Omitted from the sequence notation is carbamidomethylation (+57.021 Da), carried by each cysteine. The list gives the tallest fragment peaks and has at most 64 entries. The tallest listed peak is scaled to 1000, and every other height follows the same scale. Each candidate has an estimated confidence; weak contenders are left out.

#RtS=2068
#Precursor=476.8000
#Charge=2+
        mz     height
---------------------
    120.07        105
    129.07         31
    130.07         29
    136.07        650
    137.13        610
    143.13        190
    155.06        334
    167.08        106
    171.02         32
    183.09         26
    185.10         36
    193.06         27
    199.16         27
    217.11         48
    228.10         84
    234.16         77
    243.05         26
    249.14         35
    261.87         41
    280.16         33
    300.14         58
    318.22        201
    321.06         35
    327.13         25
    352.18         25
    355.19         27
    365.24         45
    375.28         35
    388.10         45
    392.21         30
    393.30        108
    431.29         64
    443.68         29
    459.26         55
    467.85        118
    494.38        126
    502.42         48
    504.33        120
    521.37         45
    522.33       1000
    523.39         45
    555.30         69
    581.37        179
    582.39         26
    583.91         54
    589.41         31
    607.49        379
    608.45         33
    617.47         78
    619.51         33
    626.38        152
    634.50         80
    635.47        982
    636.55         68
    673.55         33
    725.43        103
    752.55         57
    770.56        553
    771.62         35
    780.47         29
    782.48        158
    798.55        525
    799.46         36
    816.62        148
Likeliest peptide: R(+10)LIELYK(+8) (high)
Mods: a heavy SILAC label on R1 and a heavy SILAC label on K7; Formula: C32[13C]12H75N5[15N]6O11; Calculated mass: 951.5872 Da; Precursor mass error: -1.9 ppm; Explained intensity: 53%; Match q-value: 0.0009; Protein's organism: Homo sapiens; Observed mass: 951.585 Da; Order not fixed by the main ion series: R1-L2
Labelled peaks:
- 136.07: immonium Y
- 155.06: y1+
- 280.16: b2+
- 318.22: y2+
- 365.24: a3+
- 375.28: b3-H2O+
- 393.30: b3+
- 431.29: y3+
- 467.85: parent-H2O++
- 494.38: a4+
- 504.33: b4-H2O+
- 522.33: b4+
- 523.39: b4+ iso1
- 617.47: b5-H2O+
- 635.47: b5+
- 636.55: b5+ iso1
- 780.47: b6-H2O+
- 798.55: b6+
- 799.46: b6+ iso1

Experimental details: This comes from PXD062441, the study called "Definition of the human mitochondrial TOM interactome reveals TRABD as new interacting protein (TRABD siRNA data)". The sample under study is from Homo sapiens. Sample conditions: strain: HEK293 Flp-In T-REx; material: whole cell lysate; medium: SILAC DMEM high glucose with 10% dialyzed FBS; time: 72 h after siRNA transfection; silac mix: TRABD siRNA versus non-targeting siRNA. The protein sample was treated with trypsin for digestion. The fragmentation method was HCD, and the measurements were made on Orbitrap Ascend. Fragment masses are of low resolution, good to about 0.5 m/z.